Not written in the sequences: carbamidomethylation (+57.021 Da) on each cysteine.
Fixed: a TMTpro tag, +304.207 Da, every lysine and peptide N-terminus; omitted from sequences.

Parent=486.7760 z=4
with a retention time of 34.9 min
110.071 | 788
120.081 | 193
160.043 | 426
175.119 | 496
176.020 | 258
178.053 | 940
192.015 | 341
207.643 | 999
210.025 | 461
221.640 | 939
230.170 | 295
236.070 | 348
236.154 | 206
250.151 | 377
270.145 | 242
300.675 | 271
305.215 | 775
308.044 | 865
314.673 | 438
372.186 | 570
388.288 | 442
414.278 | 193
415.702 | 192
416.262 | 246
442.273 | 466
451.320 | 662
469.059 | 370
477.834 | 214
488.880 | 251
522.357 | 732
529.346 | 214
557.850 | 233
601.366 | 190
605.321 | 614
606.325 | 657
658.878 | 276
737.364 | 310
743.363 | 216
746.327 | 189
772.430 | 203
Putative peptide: HGEDSCKAK (0.99)
Modified residues: only the fixed ones; Monoisotopic mass: 1943.0716 Da; Explained intensity: 42%; Cleavages seen: 8 of 8; Protein match: Titin (Ttn, A2ASS6); Protein positions: 33559-33567; Precursor neutral mass: 1943.075 Da; Stretches of unproven order: none
Ions assigned: b1^2 = 221.640 | imm. H = 110.071 | intact tag = 305.215 | y2 = 522.357 | y1 = 451.320 | b4^2 = 372.186 | b1 = 442.273 | b3^2 = 314.673 | b2^2 = 250.151 | y6^2 = 658.878 | y4^2 = 557.850 | b4 = 743.363 | y3^2 = 477.834 | a1 = 414.278 | b5^2 = 415.702 | y5^2 = 601.366

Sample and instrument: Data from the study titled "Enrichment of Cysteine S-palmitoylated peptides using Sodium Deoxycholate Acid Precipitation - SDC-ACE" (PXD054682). Species listed for the study: Acyrthosiphon pisum and Mus musculus. The study introduces SDC-ACE, an enrichment method for S-palmitoylated peptides based on their co-precipitation with sodium deoxycholate under acidic conditions. It is applied to mouse brain, to six mouse tissues compared by TMTpro labelling, and to brains of diabetic db/db mice versus wild type. Proteins were digested with trypsin. Method used for fragmentation: HCD.